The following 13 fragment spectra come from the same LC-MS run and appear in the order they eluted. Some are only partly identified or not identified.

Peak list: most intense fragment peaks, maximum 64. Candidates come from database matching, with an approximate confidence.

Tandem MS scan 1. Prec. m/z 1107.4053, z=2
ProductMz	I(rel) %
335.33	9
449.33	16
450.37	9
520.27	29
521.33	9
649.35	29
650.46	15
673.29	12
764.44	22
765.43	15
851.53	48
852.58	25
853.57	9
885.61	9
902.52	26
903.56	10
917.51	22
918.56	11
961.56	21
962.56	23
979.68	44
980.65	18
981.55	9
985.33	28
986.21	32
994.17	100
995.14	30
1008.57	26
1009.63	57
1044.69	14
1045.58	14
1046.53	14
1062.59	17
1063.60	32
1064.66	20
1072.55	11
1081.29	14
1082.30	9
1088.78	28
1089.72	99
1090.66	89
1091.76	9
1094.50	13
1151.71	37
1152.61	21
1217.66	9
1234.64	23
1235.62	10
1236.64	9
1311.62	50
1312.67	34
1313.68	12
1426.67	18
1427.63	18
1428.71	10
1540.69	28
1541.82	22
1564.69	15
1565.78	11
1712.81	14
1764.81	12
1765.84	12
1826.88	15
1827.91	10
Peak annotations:
m/z 335.33: y2
m/z 449.33: y3
m/z 520.27: y4
m/z 649.35: y5
m/z 764.44: y6
m/z 851.53: y7
m/z 979.68: y8
m/z 1094.50: y9
m/z 1151.71: y10
m/z 1311.62: y11
m/z 1426.67: y12
m/z 1540.69: y13
m/z 1712.81: y15
m/z 994.17: y17^2+
m/z 1063.60: b9
m/z 961.56: y8-18
m/z 962.56: y8-17
m/z 885.61: b8-18
m/z 1045.58: b9-18
m/z 1217.66: b11-18
m/z 521.33: y4 13C
m/z 650.46: y5 13C
m/z 765.43: y6 13C
m/z 852.58: y7 13C
m/z 980.65: y8 13C
m/z 1064.66: b9 13C
m/z 1152.61: y10 13C
m/z 1312.67: y11 13C
m/z 1427.63: y12 13C
m/z 1541.82: y13 13C
Top candidate: LLC(+57.02)N(+0.98)GDNDC(+57.02)GDQSDEANC(+57.02)R [70%] or LLC(+57.02)NGDN(+0.98)DC(+57.02)GDQSDEANC(+57.02)R [15%]
The peaks do not settle the modification site.
Protein's organism: Homo sapiens
Neutral mass: 2212.796 Da

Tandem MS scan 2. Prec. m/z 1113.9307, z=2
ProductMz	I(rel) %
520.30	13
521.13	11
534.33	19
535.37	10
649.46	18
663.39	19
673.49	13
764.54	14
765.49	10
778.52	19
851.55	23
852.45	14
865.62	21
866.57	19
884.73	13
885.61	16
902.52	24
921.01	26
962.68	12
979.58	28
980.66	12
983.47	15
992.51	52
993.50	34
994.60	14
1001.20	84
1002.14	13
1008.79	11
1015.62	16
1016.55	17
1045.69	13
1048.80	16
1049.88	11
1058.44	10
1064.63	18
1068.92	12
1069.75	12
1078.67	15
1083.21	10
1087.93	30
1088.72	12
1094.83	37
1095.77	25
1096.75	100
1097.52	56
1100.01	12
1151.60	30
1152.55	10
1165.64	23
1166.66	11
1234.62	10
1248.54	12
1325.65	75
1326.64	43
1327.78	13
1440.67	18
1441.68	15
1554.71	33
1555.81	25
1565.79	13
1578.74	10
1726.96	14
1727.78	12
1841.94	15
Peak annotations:
m/z 520.30: y4
m/z 649.46: y5
m/z 764.54: y6
m/z 851.55: y7
m/z 979.58: y8
m/z 1151.60: y10
m/z 1325.65: y11
m/z 663.39: y11^2+
m/z 1440.67: y12
m/z 1554.71: y13
m/z 921.01: y16^2+
m/z 1001.20: y17^2+
m/z 673.49: b6
m/z 902.52: b8
m/z 1248.54: b11
m/z 1578.74: b14
m/z 885.61: b8-17
m/z 852.45: y7 13C
m/z 980.66: y8 13C
m/z 1152.55: y10 13C
m/z 1326.64: y11 13C
m/z 1441.68: y12 13C
m/z 1555.81: y13 13C
Top candidate: LLC(+57.02)NGDNDC(+71.04)GDQSDEANC(+57.02)R [90%]
Protein's organism: Homo sapiens
Neutral mass: 2225.847 Da

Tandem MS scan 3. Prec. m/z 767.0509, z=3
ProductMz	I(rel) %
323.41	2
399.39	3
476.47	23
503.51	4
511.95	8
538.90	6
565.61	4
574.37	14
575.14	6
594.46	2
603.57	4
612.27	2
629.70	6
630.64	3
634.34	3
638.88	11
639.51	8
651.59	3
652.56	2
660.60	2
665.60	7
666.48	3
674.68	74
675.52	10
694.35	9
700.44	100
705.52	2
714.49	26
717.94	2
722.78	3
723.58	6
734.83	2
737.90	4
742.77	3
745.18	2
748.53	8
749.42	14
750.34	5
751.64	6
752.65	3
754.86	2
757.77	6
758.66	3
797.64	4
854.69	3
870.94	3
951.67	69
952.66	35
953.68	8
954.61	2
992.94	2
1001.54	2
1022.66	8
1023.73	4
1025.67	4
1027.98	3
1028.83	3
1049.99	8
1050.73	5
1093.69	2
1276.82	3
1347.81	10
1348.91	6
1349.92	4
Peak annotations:
m/z 700.44: y8
m/z 797.64: y9
m/z 399.39: y9^2+
m/z 854.69: y10
m/z 951.67: y11
m/z 476.47: y11^2+
m/z 1022.66: y12
m/z 511.95: y12^2+
m/z 1093.69: y13
m/z 1049.99: y22^2+
m/z 594.46: b6
m/z 1276.82: b12
m/z 638.88: b12^2+
m/z 1347.81: b13
m/z 674.68: b13^2+
m/z 751.64: b15^2+
m/z 694.35: y22-18^3+
m/z 1023.73: y12 13C
m/z 1348.91: b13 13C
Top candidate: AEPPKAPEQEQAAPGPAAGGEAPK picked at isotope +1 [90%]
Protein's organism: Homo sapiens
Neutral mass: 2298.131 Da (M+1 peak)

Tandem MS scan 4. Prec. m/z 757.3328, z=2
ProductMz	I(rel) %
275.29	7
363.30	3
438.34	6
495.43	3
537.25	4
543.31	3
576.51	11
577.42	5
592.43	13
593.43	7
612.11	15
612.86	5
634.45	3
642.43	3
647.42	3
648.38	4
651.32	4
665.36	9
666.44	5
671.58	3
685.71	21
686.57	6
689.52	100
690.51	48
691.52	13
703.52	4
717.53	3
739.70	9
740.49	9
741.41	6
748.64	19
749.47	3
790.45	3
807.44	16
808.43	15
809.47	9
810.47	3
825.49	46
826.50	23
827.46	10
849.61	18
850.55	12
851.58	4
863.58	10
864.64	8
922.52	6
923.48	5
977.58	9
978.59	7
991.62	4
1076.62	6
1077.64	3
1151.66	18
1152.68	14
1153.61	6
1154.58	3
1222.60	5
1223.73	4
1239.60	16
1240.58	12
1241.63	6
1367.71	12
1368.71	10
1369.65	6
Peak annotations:
m/z 275.29: y2
m/z 438.34: y3
m/z 495.43: y4
m/z 592.43: y5
m/z 689.52: y6
m/z 849.61: y7
m/z 977.58: y8
m/z 1151.66: y9
m/z 576.51: y9^2+
m/z 612.11: y10^2+
m/z 685.71: y11^2+
m/z 363.30: b4
m/z 537.25: b5
m/z 665.36: b6
m/z 825.49: b7
m/z 922.52: b8
m/z 1076.62: b10
m/z 1239.60: b11
m/z 1367.71: b12
m/z 671.58: y6-18
m/z 647.42: b6-18
m/z 648.38: b6-17
m/z 807.44: b7-18
m/z 991.62: a9
m/z 748.64: parent-18^2+
m/z 593.43: y5 13C
m/z 666.44: b6 13C
m/z 690.51: y6 13C
m/z 826.50: b7 13C
m/z 850.55: y7 13C
m/z 978.59: y8 13C
m/z 1077.64: b10 13C
m/z 1152.68: y9 13C
m/z 1240.58: b11 13C
m/z 1368.71: b12 13C
Top candidate: GSFAC(+71.04)QC(+57.02)PPGYQK [90%]
Protein's organism: Homo sapiens
Neutral mass: 1512.651 Da

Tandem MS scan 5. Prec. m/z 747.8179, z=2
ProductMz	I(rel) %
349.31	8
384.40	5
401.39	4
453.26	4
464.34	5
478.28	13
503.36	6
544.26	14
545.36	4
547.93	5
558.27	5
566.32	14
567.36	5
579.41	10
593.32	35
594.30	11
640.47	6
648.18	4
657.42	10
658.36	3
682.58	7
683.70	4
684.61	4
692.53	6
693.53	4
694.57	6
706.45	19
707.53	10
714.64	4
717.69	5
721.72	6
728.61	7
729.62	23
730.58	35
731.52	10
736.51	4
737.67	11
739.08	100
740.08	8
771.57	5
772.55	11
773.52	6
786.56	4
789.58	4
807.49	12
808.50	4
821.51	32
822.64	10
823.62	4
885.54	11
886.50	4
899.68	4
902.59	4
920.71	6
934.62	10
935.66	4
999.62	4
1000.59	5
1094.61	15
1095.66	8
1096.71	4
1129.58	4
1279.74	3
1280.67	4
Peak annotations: none
Top candidate: none found
Neutral mass: 1493.621 Da

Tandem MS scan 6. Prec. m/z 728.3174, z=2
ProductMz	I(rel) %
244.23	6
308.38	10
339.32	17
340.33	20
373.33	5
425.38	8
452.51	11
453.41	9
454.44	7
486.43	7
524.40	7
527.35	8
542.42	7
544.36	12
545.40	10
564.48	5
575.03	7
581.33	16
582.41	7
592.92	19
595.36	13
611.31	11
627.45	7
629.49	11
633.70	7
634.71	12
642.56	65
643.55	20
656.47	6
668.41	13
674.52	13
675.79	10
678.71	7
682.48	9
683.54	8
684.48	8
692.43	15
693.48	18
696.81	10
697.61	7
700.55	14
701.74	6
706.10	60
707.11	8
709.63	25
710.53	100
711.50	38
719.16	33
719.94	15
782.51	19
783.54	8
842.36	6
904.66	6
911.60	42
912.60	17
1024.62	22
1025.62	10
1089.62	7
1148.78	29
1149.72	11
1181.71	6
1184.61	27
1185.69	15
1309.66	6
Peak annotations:
m/z 581.33: y4
m/z 668.41: y5
m/z 782.51: y6
m/z 911.60: y7
m/z 1024.62: y8
m/z 1184.61: y9
m/z 592.92: y9^2+
m/z 642.56: y10^2+
m/z 545.40: b5
m/z 674.52: b6
m/z 1309.66: b11
m/z 564.48: y4-17
m/z 527.35: b5-18
m/z 656.47: b6-18
m/z 244.23: a3
m/z 719.16: parent-18^2+
m/z 582.41: y4 13C
m/z 783.54: y6 13C
m/z 912.60: y7 13C
m/z 1025.62: y8 13C
m/z 1185.69: y9 13C
Top candidate: TAVC(+57.02)IENSC(+71.04)MEK [70%]
Neutral mass: 1454.620 Da

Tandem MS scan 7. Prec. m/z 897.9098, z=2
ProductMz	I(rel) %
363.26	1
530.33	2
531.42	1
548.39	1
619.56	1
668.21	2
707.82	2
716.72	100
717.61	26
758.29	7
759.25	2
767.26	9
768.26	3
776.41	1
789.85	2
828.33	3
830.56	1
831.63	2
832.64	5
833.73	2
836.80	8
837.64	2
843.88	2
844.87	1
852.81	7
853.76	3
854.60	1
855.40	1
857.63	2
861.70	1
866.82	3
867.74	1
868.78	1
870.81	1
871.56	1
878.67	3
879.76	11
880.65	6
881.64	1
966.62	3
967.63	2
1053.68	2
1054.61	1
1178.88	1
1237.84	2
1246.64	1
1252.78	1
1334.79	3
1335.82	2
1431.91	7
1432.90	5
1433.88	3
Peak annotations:
m/z 966.62: y8
m/z 1237.84: y11
m/z 1334.79: y12
m/z 1431.91: y13
m/z 716.72: y13^2+
m/z 767.26: y14^2+
m/z 828.33: b8
m/z 857.63: a9
m/z 967.63: y8 13C
m/z 1335.82: y12 13C
m/z 1432.90: y13 13C
Top candidate: C(+57.02)TTPPPSSGPTYQC(+57.02)LK picked at isotope +1 [45%] or C(+57.02)TTPPPSSGPTYQ(+0.98)C(+57.02)LK [35%]
Either deamidation, or the instrument picked a heavier isotope.
Neutral mass: 1793.805 Da (M+1 peak)

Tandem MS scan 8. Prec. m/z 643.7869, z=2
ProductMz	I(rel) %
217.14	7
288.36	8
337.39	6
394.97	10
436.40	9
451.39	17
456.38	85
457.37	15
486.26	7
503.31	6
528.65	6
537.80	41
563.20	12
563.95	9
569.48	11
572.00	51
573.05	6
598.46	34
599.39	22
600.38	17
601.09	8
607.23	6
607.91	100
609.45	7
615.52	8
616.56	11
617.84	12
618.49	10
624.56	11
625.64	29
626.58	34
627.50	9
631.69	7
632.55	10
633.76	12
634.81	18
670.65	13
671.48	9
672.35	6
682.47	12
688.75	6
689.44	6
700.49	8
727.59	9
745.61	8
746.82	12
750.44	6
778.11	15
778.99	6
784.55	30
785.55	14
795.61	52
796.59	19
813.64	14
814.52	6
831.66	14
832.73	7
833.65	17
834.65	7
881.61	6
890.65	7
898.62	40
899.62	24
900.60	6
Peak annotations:
m/z 288.36: y2
m/z 451.39: y3
m/z 598.46: y4
m/z 727.59: y5
m/z 784.55: y6
m/z 572.00: y9^2+
m/z 503.31: b5
m/z 689.44: b7
m/z 881.61: y7-18
m/z 486.26: b5-17
m/z 634.81: parent-18^2+
m/z 785.55: y6 13C
Top candidate: SGNEN(+0.98)GEFYLR [50%] or SGN(+0.98)ENGEFYLR [45%]
The peaks do not settle the modification site.
Protein's organism: Homo sapiens
Neutral mass: 1285.559 Da

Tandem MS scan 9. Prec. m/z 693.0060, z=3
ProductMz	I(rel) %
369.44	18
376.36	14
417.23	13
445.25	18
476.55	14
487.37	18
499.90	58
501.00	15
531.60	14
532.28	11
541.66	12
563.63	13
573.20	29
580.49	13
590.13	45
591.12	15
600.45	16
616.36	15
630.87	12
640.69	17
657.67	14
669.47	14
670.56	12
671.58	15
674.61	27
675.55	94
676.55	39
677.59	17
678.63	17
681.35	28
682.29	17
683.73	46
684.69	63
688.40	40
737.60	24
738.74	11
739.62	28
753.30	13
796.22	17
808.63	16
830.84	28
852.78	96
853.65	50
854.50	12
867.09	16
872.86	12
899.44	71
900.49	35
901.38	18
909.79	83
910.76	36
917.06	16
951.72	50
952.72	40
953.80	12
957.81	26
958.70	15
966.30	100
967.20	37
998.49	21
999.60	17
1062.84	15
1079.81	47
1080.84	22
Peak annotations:
m/z 487.37: y4
m/z 600.45: y5
m/z 737.60: y6
m/z 369.44: y6^2+
m/z 951.72: y8
m/z 476.55: y8^2+
m/z 1079.81: y9
m/z 590.13: y10^2+
m/z 753.30: y13^2+
m/z 917.06: y16^2+
m/z 445.25: b4
m/z 688.40: b6
m/z 899.44: b8
m/z 998.49: b9
m/z 499.90: b9^2+
m/z 739.62: b13^2+
m/z 796.22: b14^2+
m/z 909.79: b16^2+
m/z 966.30: b17^2+
m/z 852.78: y7 or b15^2+
m/z 738.74: y6 13C
m/z 900.49: b8 13C
m/z 999.60: b9 13C
m/z 1080.84: y9 13C
Top candidate: M(+15.99)D(-18.01)AEQDPNVQVDHLNLLK [55%] or M(+15.99)DAE(-18.01)QDPNVQVDHLNLLK [20%] or M(+15.99)DAEQD(-18.01)PNVQVDHLNLLK [15%]
The peaks do not settle the modification site.
Protein's organism: Homo sapiens
Neutral mass: 2075.996 Da

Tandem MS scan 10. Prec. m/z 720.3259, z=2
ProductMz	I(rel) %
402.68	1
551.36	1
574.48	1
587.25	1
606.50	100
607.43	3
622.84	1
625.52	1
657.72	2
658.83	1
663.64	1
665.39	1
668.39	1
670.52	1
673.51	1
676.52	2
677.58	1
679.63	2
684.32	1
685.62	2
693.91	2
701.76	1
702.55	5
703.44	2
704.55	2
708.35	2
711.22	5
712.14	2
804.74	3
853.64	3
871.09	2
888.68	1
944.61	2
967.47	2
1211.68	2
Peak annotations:
m/z 853.64: y6
m/z 606.50: y9^2+
Top candidate: DIPM(+15.99)NPMC(+71.04)IYR [40%]
Neutral mass: 1438.637 Da

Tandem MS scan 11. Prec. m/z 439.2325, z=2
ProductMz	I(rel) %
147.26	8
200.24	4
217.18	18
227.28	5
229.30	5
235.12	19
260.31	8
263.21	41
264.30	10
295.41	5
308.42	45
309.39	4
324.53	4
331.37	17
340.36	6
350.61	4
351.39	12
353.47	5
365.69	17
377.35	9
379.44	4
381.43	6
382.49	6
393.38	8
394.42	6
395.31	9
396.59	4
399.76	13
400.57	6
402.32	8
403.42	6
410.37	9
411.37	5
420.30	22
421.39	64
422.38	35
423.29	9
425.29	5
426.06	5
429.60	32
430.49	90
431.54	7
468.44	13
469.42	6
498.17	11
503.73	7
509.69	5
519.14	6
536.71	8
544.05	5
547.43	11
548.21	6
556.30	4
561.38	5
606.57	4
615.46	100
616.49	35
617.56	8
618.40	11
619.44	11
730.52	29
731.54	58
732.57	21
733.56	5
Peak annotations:
m/z 147.26: y1
m/z 260.31: y2
m/z 331.37: y3
m/z 468.44: y4
m/z 615.46: y5
m/z 308.42: y5^2+
m/z 730.52: y6
m/z 263.21: b2
m/z 410.37: b3
m/z 547.43: b4
m/z 618.40: b5
m/z 731.54: b6
m/z 235.12: a2 or y4^2+
m/z 430.49: parent-18^2+
m/z 469.42: y4 13C
m/z 616.49: y5 13C
m/z 732.57: b6 13C
Top candidate: FDFHAIK [98%]
Protein's organism: Homo sapiens
Neutral mass: 876.450 Da
Peptide ends: one end was not made by the enzyme

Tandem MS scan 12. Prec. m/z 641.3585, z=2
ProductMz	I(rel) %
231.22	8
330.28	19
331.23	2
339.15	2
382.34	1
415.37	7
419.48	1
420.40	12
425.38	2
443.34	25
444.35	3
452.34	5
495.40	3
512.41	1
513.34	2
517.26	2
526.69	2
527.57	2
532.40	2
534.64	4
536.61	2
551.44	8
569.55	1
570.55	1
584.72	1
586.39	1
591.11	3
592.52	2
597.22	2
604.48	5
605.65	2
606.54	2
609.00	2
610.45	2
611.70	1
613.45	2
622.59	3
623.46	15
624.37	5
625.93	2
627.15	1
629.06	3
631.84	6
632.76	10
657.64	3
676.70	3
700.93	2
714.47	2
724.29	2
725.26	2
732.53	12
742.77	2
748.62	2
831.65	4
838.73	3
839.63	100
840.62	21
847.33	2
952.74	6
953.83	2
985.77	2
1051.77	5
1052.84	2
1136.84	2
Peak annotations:
m/z 532.40: y4
m/z 839.63: y7
m/z 420.40: y7^2+
m/z 952.74: y8
m/z 1051.77: y9
m/z 591.11: y10^2+
m/z 231.22: b2
m/z 330.28: b3
m/z 443.34: b4
m/z 425.38: b4-18
m/z 732.53: b7-18
m/z 415.37: a4
m/z 632.76: parent-18^2+
m/z 444.35: b4 13C
m/z 840.62: y7 13C
m/z 953.83: y8 13C
m/z 1052.84: y9 13C
Top candidate: TEVIPPLIEN(+0.98)R [90%]
Protein's organism: Homo sapiens
Neutral mass: 1280.702 Da

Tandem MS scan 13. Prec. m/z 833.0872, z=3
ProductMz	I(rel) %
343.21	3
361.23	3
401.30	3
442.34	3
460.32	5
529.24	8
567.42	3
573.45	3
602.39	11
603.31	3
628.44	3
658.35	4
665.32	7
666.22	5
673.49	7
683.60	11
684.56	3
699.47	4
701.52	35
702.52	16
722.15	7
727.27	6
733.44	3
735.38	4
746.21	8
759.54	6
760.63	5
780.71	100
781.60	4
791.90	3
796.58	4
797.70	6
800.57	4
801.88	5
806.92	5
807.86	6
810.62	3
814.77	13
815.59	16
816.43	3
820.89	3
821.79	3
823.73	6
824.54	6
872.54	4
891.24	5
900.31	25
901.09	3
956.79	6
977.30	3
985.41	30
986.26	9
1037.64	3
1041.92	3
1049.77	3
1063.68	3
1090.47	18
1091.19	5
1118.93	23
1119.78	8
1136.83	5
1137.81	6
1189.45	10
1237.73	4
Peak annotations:
m/z 658.35: y6
m/z 872.54: y8
m/z 665.32: y12^2+
m/z 806.92: y15^2+
m/z 900.31: y17^2+
m/z 985.41: y19^2+
m/z 1090.47: y21^2+
m/z 1118.93: y22^2+
m/z 746.21: y22^3+
m/z 529.24: b5
m/z 699.47: b7
Top candidate: C(+71.04)SGPLGIEGGIISNQQITASSTHR [70%]
Neutral mass: 2496.240 Da

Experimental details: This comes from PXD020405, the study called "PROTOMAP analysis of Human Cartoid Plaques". The biological material was derived from Homo sapiens. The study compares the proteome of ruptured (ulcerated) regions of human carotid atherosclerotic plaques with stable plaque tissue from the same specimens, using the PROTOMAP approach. The sample: material: carotid atherosclerotic plaque tissue; clinical group: carotid atherosclerosis; method: SDS-PAGE in-gel tryptic digest, label-free LC-MS/MS; fraction: gel band 9. Proteins were proteolysed with trypsin. The technique used to fragment the peptides was CID. Fragment tolerance: 0.5 m/z.